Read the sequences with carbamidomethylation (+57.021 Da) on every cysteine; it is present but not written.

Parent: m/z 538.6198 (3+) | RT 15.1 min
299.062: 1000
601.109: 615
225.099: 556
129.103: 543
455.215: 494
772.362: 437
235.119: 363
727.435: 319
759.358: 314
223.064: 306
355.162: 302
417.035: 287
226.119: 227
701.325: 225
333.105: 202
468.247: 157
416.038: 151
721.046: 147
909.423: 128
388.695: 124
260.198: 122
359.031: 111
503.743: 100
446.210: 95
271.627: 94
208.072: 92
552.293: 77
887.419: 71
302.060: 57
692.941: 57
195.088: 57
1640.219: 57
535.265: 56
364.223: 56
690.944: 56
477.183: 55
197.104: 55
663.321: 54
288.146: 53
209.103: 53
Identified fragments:
y2 +KI 260.198
y6 727.435
y6^2 364.223
b2 +SH 225.099
b7 759.358
b8 +Q 887.419
b5-18^2 271.627
a2 197.104
Top hit: SHPHTAQQPQELKI
Match confidence: leaning
Observed mass: 1612.838 Da

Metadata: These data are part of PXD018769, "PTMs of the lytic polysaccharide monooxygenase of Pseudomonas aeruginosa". The specimen is from Pseudomonas aeruginosa. Recorded for this sample: material: purified CbpD protein. The digesting enzyme was trypsin. Instrument | Q Exactive.